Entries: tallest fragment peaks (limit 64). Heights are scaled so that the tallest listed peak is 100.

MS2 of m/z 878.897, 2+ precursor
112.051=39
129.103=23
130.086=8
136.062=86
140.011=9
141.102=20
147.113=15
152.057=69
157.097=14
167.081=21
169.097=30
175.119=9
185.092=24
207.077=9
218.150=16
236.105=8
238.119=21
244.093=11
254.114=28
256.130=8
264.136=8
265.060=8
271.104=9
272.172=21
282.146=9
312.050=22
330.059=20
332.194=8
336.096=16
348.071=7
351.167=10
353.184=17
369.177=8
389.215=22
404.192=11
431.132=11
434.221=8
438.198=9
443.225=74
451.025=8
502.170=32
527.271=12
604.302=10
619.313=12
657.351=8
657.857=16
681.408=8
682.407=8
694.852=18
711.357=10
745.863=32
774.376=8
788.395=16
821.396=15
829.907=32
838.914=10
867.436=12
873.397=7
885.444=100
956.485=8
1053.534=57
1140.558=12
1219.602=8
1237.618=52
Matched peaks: 141.102 = a2; 157.097 = int. PS-CO; 167.081 = int. PS-H2O; 169.097 = b2; 175.119 = y1; 185.092 = int. PS; 238.119 = b3-H3PO4; 256.130 = int. SPA; 264.136 = int. PSP-H2O; 265.060 = int. PS(+79.97); 272.172 = y2; 282.146 = int. PSP; 336.096 = b3; 353.184 = int. PSPA; 369.177 = int. PSPS; 434.221 = y9-H2O++; 443.225 = y9++; 502.170 = b5-H2O; 527.271 = y11++; 604.302 = y6; 619.313 = y13++; 711.357 = y15++; 745.863 = y16-H3PO4++; 774.376 = b9-H3PO4; 788.395 = y8; 829.907 = p-H3PO4++; 867.436 = y9-H2O; 885.444 = y9; 956.485 = y10; 1053.534 = y11; 1140.558 = y12; 1219.602 = y13-H2O; 1237.618 = y13
Assignment: APS(+79.97)PSPSPAPPSGSSTPR (prob. 0.90) or APSPS(+79.97)PSPAPPSGSSTPR (prob. 0.10)
Too few site-determining ions to place the modification firmly.
Matched intensity: 57%; Cleavages seen: 11 of 17; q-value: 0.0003; Source protein: DnaJ domain-containing protein (NCU06052, Q7S4Z8); Position in protein: 181-198; Protein's organism: Neurospora crassa; Precursor neutral mass: 1755.779 Da; Order not shown by the fragments: A1-P2, P4-S5, P11-S12, G13-T16

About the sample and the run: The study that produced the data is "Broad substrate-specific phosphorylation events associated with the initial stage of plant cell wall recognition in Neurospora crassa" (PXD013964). The sample was taken from Neurospora crassa. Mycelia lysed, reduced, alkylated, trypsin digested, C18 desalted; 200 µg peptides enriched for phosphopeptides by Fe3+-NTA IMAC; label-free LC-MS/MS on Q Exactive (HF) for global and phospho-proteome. Sample details: strain: FGSC 2489; genotype: wild type; medium: Vogel's salts, pre-grown on 2% sucrose; treatment: D-galacturonic acid + L-rhamnose; dose: 1 mM each; time: 2 minute; extract: IMAC phosphopeptide enrichment. Enzyme used for proteolysis: trypsin.